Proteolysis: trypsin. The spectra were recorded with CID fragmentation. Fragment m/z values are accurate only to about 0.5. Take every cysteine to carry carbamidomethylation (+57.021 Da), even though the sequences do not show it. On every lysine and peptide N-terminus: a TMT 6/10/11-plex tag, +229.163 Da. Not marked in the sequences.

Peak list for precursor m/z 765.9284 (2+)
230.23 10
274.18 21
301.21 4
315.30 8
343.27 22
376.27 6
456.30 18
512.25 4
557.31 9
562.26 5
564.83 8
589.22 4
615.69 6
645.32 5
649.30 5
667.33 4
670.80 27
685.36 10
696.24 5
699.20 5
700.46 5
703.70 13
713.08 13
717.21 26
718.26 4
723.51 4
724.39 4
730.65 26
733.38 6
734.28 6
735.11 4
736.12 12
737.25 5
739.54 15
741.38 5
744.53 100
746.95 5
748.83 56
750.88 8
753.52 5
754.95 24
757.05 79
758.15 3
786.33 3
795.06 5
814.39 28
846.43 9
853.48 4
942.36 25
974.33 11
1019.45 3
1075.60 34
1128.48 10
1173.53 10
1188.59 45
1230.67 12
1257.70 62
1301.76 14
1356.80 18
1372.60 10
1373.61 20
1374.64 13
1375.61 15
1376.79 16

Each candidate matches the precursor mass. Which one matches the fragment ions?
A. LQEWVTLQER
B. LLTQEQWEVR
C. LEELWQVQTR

B - LLTQEQWEVR. In terms of matched b and y ions, the counts are 4 for A, 16 for B and 3 for C.

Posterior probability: 0.99
Matched peaks: 757.05 precursor-H2O++, 1257.70 b8, 1188.59 y9, 1075.60 y8, 814.39 b5, 717.21 y5, 942.36 b6, 343.27 b1, 274.18 y2, 1356.80 b9, 456.30 b2, 974.33 y7, 1128.48 b7, 685.36 b4, 557.31 b3, 846.43 y6, 315.30 a1, 700.46 y5-NH3, 699.20 y5-H2O, 718.26 y5 isotope, 589.22 y4, 667.33 b4-H2O